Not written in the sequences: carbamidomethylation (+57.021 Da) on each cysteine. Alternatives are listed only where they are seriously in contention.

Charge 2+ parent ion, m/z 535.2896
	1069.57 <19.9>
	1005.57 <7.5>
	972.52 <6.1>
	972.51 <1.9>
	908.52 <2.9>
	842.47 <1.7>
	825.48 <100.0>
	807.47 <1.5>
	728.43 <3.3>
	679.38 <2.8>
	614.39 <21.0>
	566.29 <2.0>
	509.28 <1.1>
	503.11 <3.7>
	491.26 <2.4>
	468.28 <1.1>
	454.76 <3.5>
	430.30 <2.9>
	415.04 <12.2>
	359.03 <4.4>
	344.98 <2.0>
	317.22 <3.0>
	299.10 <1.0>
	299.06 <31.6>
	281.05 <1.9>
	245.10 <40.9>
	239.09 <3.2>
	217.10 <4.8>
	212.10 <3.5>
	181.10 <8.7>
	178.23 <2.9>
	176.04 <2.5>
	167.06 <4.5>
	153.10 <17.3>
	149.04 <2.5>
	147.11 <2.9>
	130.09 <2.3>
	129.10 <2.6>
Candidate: PM[Oxidation]PNPSIGLK
Probability correct: 99%
Mods: oxidation on M2
Molecular formula: C47H80N12O14S
Monoisotopic mass: 1068.5638 Da
Error: +0.8 ppm
Share of listed intensity explained: 68%
Bond coverage: 7 of 9
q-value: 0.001
From protein: Uncharacterized protein LOC113505135 (LOC113505135, A0A7E5WSA1)
Location: 136-145
Organism: Trichoplusia ni
Order not shown by the fragments: P5-S6, G8-L9
Assigned peaks: y1-H2O+ (129.10) | y1-NH3+ (130.09) | y1+ (147.11) | b2-CH4SO+ (181.10) | internal-PN (212.10) | a2+ (217.10) | b2+ (245.10) | y3+ (317.22) | y4+ (430.30) | internal-PSIGL (468.28) | internal-PNPSI (509.28) | internal-PNPSIG (566.29) | y6+ (614.39) | y7+ (728.43) | y8-H2O+ (807.47) | y8+ (825.48) | y9-CH4SO+ (908.52) | y9+ (972.52) | prec+ (1069.57)

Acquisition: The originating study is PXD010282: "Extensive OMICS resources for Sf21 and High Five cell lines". Organisms in this study: Spodoptera frugiperda and Trichoplusia ni. Recorded for this sample: strain: High Five; material: cells; extract: tryptic peptides, high pH reversed-phase prefractionated; method: MaxQuant Andromeda peak list, HCD FTMS. The proteins underwent trypsin digestion. Charge deconvolution was applied to those fragments whose charge was readable.